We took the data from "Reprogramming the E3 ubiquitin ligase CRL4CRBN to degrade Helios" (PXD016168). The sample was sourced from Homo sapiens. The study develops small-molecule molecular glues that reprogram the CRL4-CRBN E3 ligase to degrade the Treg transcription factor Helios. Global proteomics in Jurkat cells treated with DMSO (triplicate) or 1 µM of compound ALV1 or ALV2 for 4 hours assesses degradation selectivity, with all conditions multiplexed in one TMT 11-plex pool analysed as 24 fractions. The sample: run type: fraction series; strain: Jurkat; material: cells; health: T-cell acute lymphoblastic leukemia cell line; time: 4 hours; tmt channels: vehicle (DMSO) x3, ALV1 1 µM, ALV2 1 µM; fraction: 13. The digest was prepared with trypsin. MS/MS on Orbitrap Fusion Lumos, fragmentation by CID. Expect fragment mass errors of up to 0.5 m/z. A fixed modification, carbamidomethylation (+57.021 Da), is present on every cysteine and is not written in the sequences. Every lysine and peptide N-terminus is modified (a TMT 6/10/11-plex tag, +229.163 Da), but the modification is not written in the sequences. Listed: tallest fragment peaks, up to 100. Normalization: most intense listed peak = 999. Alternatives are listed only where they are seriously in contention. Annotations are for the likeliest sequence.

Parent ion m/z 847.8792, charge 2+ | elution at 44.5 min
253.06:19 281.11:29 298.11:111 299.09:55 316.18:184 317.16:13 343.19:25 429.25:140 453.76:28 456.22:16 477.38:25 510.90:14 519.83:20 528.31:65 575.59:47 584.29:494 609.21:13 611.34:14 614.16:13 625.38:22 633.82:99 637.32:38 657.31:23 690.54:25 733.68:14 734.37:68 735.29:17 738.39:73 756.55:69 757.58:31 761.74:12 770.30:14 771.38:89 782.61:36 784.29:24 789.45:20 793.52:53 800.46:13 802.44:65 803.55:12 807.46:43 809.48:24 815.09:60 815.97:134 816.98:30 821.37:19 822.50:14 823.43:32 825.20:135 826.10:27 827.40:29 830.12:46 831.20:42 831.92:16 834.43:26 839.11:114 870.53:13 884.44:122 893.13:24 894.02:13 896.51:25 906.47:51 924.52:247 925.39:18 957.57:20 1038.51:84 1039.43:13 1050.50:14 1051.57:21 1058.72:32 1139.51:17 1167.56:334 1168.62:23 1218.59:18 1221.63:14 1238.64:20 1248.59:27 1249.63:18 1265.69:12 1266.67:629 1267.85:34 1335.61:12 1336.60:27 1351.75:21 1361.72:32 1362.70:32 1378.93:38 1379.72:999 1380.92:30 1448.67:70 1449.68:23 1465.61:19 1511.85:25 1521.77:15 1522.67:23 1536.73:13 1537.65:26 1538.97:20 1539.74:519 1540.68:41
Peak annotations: 316.18 y_2, 429.25 y_3, 528.31 y_4, 657.31 y_5, 771.38 y_6, 957.57 y_8, 477.38 b_2, 637.32 b_3, 738.39 b_4, 924.52 b_6, 1038.51 b_7, 1167.56 b_8, 1266.67 b_9, 1379.72 b_10, 1539.74 b_11, 298.11 y_2-H2O, 807.46 b_5-H2O, 906.47 b_6-H2O, 1248.59 b_9-H2O, 1361.72 b_10-H2O, 1522.67 b_11-NH3, 896.51 a_6, 1238.64 a_9, 1351.75 a_10, 839.11 precursor-H2O²⁺, 925.39 b_6 isotope, 1039.43 b_7 isotope, 1168.62 b_8 isotope, 1267.85 b_9 isotope, 1540.68 b_11 isotope
Candidates:
  SCCTSVNEVICH (99%)
Calculated monoisotopic mass: 1693.7425 Da | Mass error: +0.8 ppm | Explained intensity: 60% | Bonds covered: 9 of 11 | Organism: Homo sapiens | Measured neutral mass: 1693.744 Da | Cleavage: one end was not made by the enzyme | Order taken from the database: S1-C2, S5-V6